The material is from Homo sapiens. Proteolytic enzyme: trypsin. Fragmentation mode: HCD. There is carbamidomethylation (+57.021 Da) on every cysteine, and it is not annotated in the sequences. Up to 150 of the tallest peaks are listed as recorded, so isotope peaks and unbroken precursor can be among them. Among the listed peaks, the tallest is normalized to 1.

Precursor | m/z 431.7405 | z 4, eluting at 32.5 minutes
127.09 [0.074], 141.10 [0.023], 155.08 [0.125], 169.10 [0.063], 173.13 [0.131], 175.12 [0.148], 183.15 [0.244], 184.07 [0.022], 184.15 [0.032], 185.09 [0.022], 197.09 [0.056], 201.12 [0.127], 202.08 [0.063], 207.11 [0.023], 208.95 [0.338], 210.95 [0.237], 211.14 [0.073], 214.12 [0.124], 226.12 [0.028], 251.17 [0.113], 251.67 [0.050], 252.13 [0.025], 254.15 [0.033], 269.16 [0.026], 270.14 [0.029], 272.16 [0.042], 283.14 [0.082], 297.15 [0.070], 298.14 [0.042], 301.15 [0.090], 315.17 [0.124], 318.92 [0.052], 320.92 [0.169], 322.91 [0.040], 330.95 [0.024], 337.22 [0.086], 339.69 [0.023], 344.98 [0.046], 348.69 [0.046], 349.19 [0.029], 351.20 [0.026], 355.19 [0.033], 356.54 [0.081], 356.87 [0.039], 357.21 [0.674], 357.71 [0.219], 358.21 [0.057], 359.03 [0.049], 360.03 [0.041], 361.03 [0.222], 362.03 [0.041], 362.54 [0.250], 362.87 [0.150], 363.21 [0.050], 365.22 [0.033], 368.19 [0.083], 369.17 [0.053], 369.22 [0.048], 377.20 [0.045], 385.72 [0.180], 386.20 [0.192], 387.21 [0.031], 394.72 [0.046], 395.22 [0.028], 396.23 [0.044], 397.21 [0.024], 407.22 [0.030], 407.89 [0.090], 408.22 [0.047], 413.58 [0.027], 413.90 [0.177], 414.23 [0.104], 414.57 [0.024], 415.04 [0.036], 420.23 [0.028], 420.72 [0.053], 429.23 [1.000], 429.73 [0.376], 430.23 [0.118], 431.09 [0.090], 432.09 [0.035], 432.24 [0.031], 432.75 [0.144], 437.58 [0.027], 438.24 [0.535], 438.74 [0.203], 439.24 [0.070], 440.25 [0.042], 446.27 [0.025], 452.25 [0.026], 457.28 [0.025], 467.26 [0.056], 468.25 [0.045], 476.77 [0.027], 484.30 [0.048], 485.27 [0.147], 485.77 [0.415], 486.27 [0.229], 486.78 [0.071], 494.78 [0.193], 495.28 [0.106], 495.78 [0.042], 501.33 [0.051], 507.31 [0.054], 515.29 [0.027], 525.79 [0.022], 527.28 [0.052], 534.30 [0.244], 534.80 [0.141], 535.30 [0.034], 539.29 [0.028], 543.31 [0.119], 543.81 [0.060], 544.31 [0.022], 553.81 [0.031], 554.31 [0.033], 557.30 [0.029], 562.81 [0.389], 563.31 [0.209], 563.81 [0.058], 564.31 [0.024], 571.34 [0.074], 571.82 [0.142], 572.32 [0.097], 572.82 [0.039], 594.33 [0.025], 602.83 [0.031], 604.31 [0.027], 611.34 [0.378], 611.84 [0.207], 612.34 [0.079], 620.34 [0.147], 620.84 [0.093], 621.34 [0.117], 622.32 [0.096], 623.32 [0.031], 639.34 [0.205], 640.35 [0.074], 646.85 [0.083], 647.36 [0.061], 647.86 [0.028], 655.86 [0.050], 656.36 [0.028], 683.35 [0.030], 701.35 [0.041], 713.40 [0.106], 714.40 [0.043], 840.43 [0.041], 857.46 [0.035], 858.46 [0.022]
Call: VNSLAPGPISGTEGLRR
Chance of being right: 99%
Other possibilities: none close
Mods: none
Theoretical neutral mass: 1722.9377 Da
Precursor mass error: -2.8 ppm
Share of listed intensity explained: 77%
Source protein: Peroxisomal 2,4-dienoyl-CoA reductase [(3E)-enoyl-CoA-producing] (DECR2, Q9NUI1)
Residues: 203-219
Precursor neutral mass: 1722.933 Da
Peak assignments:
y1: 175.12
y4: 501.33
y4 2+: 251.17
y7 2+: 394.72
y8 2+: 438.24
y9 2+: 494.78
y10 2+: 543.31
y10 3+: 362.54
y11 2+: 571.82
y12 2+: 620.34
y12 3+: 413.90
y13 2+: 655.86
y13 3+: 437.58
b2: 214.12
b3: 301.15
b5: 485.27
b7: 639.34
y4-NH3: 484.30
y6-H2O: 713.40
y6-H2O 2+: 357.21
y7-H2O 2+: 385.72
y8-H2O: 857.46
y8-H2O 2+: 429.23
y9-H2O 2+: 485.77
y10-H2O 2+: 534.30
y11-H2O 2+: 562.81
y12-H2O 2+: 611.34
y13-H2O 2+: 646.85
b2-NH3: 197.09
b3-H2O: 283.14
b4-H2O: 396.23
b5-H2O: 467.26
b5-NH3: 468.25
b7-H2O: 621.34
b7-NH3: 622.32
a5: 457.28
internal-PG-CO: 127.09
internal-AP-CO: 141.10
internal-PG: 155.08
internal-AP: 169.10
internal-SL-CO: 173.13
internal-PI-CO: 183.15
internal-NS-H2O: 184.07
internal-SL: 201.12
internal-NS: 202.08
internal-PI: 211.14
internal-APG: 226.12
internal-PGP: 252.13
internal-SLA-H2O: 254.15
internal-SLA: 272.16
internal-NSL-H2O: 297.15
internal-NSL: 315.17
internal-PGPI: 365.22
internal-NSLA: 386.20
internal-PGPIS: 452.25
internal-PI-CO 13C: 184.15
y4 2+ 13C: 251.67
y6-H2O 2+ 13C: 357.71
y6-H2O 2+ 13C2: 358.21
y10 3+ 13C: 362.87
y10 3+ 13C2: 363.21
internal-NSLA 13C: 387.21
y7 2+ 13C: 395.22
y12 3+ 13C: 414.23
y12 3+ 13C2: 414.57
y8-H2O 2+ 13C: 429.73
y8-H2O 2+ 13C2: 430.23
y8 2+ 13C: 438.74
y9-H2O 2+ 13C: 486.27
y9-H2O 2+ 13C2: 486.78
y9 2+ 13C: 495.28
y9 2+ 13C2: 495.78
y10-H2O 2+ 13C: 534.80
y10-H2O 2+ 13C2: 535.30
y10 2+ 13C: 543.81
y10 2+ 13C2: 544.31
y11-H2O 2+ 13C: 563.31
y11-H2O 2+ 13C2: 563.81
y11 2+ 13C: 572.32
y11 2+ 13C2: 572.82
y12-H2O 2+ 13C: 611.84
y12-H2O 2+ 13C2: 612.34
y12 2+ 13C: 620.84
b7-NH3 13C: 623.32
b7 13C: 640.35
y13-H2O 2+ 13C: 647.36
y13-H2O 2+ 13C2: 647.86
y13 2+ 13C: 656.36
y6-H2O 13C: 714.40
y8-H2O 13C: 858.46